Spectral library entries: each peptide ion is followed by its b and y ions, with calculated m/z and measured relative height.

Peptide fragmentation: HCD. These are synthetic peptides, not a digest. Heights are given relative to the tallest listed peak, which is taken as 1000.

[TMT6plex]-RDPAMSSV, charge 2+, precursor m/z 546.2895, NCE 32
<peaks>
peak_mz: 118.086, intensity: 100, ann: y1
peak_mz: 205.118, intensity: 440, ann: y2
peak_mz: 292.150, intensity: 190, ann: y3
peak_mz: 335.198, intensity: 180, ann: b4(2+)
peak_mz: 386.271, intensity: 70, ann: b1
peak_mz: 400.718, intensity: 390, ann: b5(2+)
peak_mz: 423.191, intensity: 70, ann: y4
peak_mz: 444.234, intensity: 450, ann: b6(2+)
peak_mz: 487.750, intensity: 620, ann: b7(2+)
peak_mz: 494.228, intensity: 180, ann: y5
peak_mz: 501.298, intensity: 1000, ann: b2
peak_mz: 591.281, intensity: 570, ann: y6
peak_mz: 669.388, intensity: 120, ann: b4
peak_mz: 800.429, intensity: 220, ann: b5
peak_mz: 887.461, intensity: 140, ann: b6
peak_mz: 974.493, intensity: 50, ann: b7
</peaks>

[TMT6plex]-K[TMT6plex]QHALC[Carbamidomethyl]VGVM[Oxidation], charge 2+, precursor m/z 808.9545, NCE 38
<peaks>
peak_mz: 166.053, intensity: 434, ann: y1
peak_mz: 265.122, intensity: 92, ann: y2
peak_mz: 322.143, intensity: 53, ann: y3
peak_mz: 421.212, intensity: 39, ann: y4
peak_mz: 518.837, intensity: 987, ann: b5(2+)
peak_mz: 587.428, intensity: 171, ann: b1
peak_mz: 598.852, intensity: 1000, ann: b6(2+)
peak_mz: 648.387, intensity: 263, ann: b7(2+)
peak_mz: 676.897, intensity: 619, ann: b8(2+)
peak_mz: 715.487, intensity: 132, ann: b2
peak_mz: 726.432, intensity: 92, ann: b9(2+)
peak_mz: 852.546, intensity: 132, ann: b3
peak_mz: 923.583, intensity: 92, ann: b4
peak_mz: 1036.667, intensity: 66, ann: b5
peak_mz: 1196.697, intensity: 39, ann: b6
peak_mz: 1295.766, intensity: 13, ann: b7
peak_mz: 1352.787, intensity: 13, ann: b8
</peaks>

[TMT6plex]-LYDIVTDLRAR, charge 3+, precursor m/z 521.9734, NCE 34
<peaks>
peak_mz: 175.119, intensity: 40, ann: y1
peak_mz: 246.156, intensity: 20, ann: y2
peak_mz: 258.174, intensity: 1000, ann: y4(2+)
peak_mz: 315.688, intensity: 20, ann: y5(2+)
peak_mz: 343.254, intensity: 20, ann: b1
peak_mz: 366.212, intensity: 20, ann: y6(2+)
peak_mz: 415.746, intensity: 20, ann: y7(2+)
peak_mz: 472.288, intensity: 200, ann: y8(2+)
peak_mz: 506.318, intensity: 20, ann: b2
peak_mz: 515.341, intensity: 10, ann: y4
peak_mz: 611.333, intensity: 10, ann: y10(2+)
peak_mz: 621.345, intensity: 110, ann: b3
peak_mz: 659.882, intensity: 10, ann: b9(2+)
peak_mz: 695.401, intensity: 10, ann: b10(2+)
peak_mz: 731.416, intensity: 10, ann: y6
peak_mz: 734.429, intensity: 50, ann: b4
peak_mz: 833.497, intensity: 10, ann: b5
peak_mz: 1049.572, intensity: 30, ann: b7
</peaks>

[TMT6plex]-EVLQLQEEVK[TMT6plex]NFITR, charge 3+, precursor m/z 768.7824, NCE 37
<peaks>
peak_mz: 175.119, intensity: 710, ann: y1
peak_mz: 276.167, intensity: 170, ann: y2
peak_mz: 359.213, intensity: 780, ann: b1
peak_mz: 389.251, intensity: 110, ann: y3
peak_mz: 458.281, intensity: 690, ann: b2
peak_mz: 504.314, intensity: 80, ann: y6(2+)
peak_mz: 536.319, intensity: 120, ann: y4
peak_mz: 553.848, intensity: 430, ann: y7(2+)
peak_mz: 571.365, intensity: 720, ann: b3
peak_mz: 618.369, intensity: 400, ann: y8(2+)
peak_mz: 650.362, intensity: 210, ann: y5
peak_mz: 682.890, intensity: 140, ann: y9(2+)
peak_mz: 699.424, intensity: 1000, ann: b4
peak_mz: 746.920, intensity: 180, ann: y10(2+)
peak_mz: 803.462, intensity: 230, ann: y11(2+)
peak_mz: 812.508, intensity: 410, ann: b5
peak_mz: 827.993, intensity: 190, ann: b10(2+)
peak_mz: 867.491, intensity: 230, ann: y12(2+)
peak_mz: 885.014, intensity: 240, ann: b11(2+)
peak_mz: 924.033, intensity: 320, ann: y13(2+)
peak_mz: 940.567, intensity: 160, ann: b6
peak_mz: 958.548, intensity: 210, ann: b12(2+)
peak_mz: 973.567, intensity: 300, ann: y14(2+)
peak_mz: 1007.620, intensity: 120, ann: y6
peak_mz: 1015.090, intensity: 110, ann: b13(2+)
peak_mz: 1065.614, intensity: 290, ann: b14(2+)
peak_mz: 1069.609, intensity: 110, ann: b7
peak_mz: 1106.688, intensity: 80, ann: y7
peak_mz: 1198.652, intensity: 110, ann: b8
peak_mz: 1235.731, intensity: 80, ann: y8
peak_mz: 1297.720, intensity: 40, ann: b9
peak_mz: 1364.774, intensity: 100, ann: y9
peak_mz: 1492.832, intensity: 100, ann: y10
peak_mz: 1605.916, intensity: 60, ann: y11
peak_mz: 1733.975, intensity: 30, ann: y12
</peaks>

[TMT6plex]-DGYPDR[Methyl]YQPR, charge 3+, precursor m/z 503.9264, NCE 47
<peaks>
peak_mz: 175.119, intensity: 550, ann: y1
peak_mz: 272.172, intensity: 520, ann: y2
peak_mz: 282.150, intensity: 50, ann: y4(2+)
peak_mz: 345.197, intensity: 880, ann: b1
peak_mz: 367.209, intensity: 340, ann: y5(2+)
peak_mz: 400.230, intensity: 200, ann: y3
peak_mz: 402.219, intensity: 1000, ann: b2
peak_mz: 473.249, intensity: 80, ann: y7(2+)
peak_mz: 474.243, intensity: 120, ann: b6(2+)
peak_mz: 555.775, intensity: 40, ann: b7(2+)
peak_mz: 563.294, intensity: 500, ann: y4
peak_mz: 565.282, intensity: 660, ann: b3
peak_mz: 583.291, intensity: 190, ann: y9(2+)
peak_mz: 619.804, intensity: 20, ann: b8(2+)
peak_mz: 662.335, intensity: 20, ann: b4
peak_mz: 777.362, intensity: 170, ann: b5
</peaks>

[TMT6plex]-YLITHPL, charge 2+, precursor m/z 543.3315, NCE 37
<peaks>
peak_mz: 229.155, intensity: 1000, ann: y2
peak_mz: 393.234, intensity: 150, ann: b1
peak_mz: 429.258, intensity: 60, ann: b5(2+)
peak_mz: 506.318, intensity: 350, ann: b2
peak_mz: 619.402, intensity: 350, ann: b3
peak_mz: 720.449, intensity: 550, ann: b4
peak_mz: 857.508, intensity: 70, ann: b5
</peaks>

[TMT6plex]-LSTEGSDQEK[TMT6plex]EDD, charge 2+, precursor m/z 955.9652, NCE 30
<peaks>
peak_mz: 343.254, intensity: 750, ann: b1
peak_mz: 430.286, intensity: 250, ann: b2
peak_mz: 660.377, intensity: 500, ann: b4
peak_mz: 735.372, intensity: 250, ann: y4
peak_mz: 831.933, intensity: 250, ann: b11(2+)
peak_mz: 889.446, intensity: 1000, ann: b12(2+)
peak_mz: 919.457, intensity: 750, ann: b7
peak_mz: 992.473, intensity: 500, ann: y6
peak_mz: 1251.554, intensity: 250, ann: y9
</peaks>

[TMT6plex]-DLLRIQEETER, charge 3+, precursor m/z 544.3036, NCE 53
<peaks>
peak_mz: 175.119, intensity: 660, ann: y1
peak_mz: 304.162, intensity: 100, ann: y2
peak_mz: 345.197, intensity: 1000, ann: b1
peak_mz: 364.237, intensity: 110, ann: b4(2+)
peak_mz: 405.209, intensity: 130, ann: y3
peak_mz: 420.779, intensity: 20, ann: b5(2+)
peak_mz: 458.281, intensity: 590, ann: b2
peak_mz: 484.808, intensity: 50, ann: b6(2+)
peak_mz: 534.252, intensity: 80, ann: y4
peak_mz: 549.329, intensity: 30, ann: b7(2+)
peak_mz: 571.365, intensity: 170, ann: b3
peak_mz: 663.294, intensity: 50, ann: y5
peak_mz: 791.353, intensity: 50, ann: y6
peak_mz: 904.437, intensity: 40, ann: y7
</peaks>

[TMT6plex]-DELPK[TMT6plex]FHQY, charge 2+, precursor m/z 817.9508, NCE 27
<peaks>
peak_mz: 310.140, intensity: 30, ann: y2
peak_mz: 345.197, intensity: 220, ann: b1
peak_mz: 447.199, intensity: 110, ann: y3
peak_mz: 474.240, intensity: 350, ann: b2
peak_mz: 521.321, intensity: 80, ann: b5(2+)
peak_mz: 524.792, intensity: 30, ann: y6(2+)
peak_mz: 587.324, intensity: 400, ann: b3
peak_mz: 594.267, intensity: 50, ann: y4
peak_mz: 594.855, intensity: 160, ann: b6(2+)
peak_mz: 645.856, intensity: 20, ann: y8(2+)
peak_mz: 663.385, intensity: 930, ann: b7(2+)
peak_mz: 684.377, intensity: 20, ann: b4
peak_mz: 727.414, intensity: 1000, ann: b8(2+)
peak_mz: 951.525, intensity: 40, ann: y5
peak_mz: 1041.635, intensity: 110, ann: b5
peak_mz: 1048.578, intensity: 680, ann: y6
peak_mz: 1161.662, intensity: 250, ann: y7
peak_mz: 1188.703, intensity: 160, ann: b6
peak_mz: 1290.704, intensity: 180, ann: y8
peak_mz: 1325.762, intensity: 50, ann: b7
</peaks>